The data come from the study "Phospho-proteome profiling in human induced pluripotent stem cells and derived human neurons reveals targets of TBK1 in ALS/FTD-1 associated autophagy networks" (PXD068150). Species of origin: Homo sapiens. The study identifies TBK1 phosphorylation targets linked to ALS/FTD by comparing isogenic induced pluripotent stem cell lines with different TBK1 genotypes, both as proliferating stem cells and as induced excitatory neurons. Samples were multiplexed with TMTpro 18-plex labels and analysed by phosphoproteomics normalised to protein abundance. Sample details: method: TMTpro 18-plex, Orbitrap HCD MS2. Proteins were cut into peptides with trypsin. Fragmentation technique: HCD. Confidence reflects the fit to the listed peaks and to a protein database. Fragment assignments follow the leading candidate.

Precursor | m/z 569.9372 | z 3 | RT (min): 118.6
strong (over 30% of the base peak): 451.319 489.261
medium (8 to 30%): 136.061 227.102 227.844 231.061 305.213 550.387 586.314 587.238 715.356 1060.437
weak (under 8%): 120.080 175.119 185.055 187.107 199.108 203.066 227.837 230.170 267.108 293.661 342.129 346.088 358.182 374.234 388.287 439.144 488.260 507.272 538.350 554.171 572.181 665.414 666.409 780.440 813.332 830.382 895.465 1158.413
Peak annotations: 451.319 y1 | 550.387 y2 | 665.414 y3 | 780.440 y4 | 895.465 y5 | 587.238 b2 | 813.332 b4 | 1158.413 b7 | 489.261 b2-H3PO4 | 586.314 b3-H3PO4 | 715.356 b4-H3PO4 | 830.382 b5-H3PO4 | 1060.437 b7-H3PO4 | 199.108 internal PE-CO | 203.066 internal DD-CO | 227.102 internal PE | 231.061 internal DD | 342.129 internal DPE | 346.088 internal DDD | 572.181 internal PEDDD | 305.213 intact tag
Leading candidate: (+304.21)-S(+79.97)DPEDDDVK(+304.21), almost certain
Modifications: a TMTpro tag on the N-terminus, phosphorylation on S1 and a TMTpro tag on K9
Monoisotopic mass: 1706.7897 Da
Bonds covered: 6 of 8
From protein: Pinin (PNN, Q9H307)
Measured neutral mass: 1706.790 Da
Peptide ends: one end was not made by the enzyme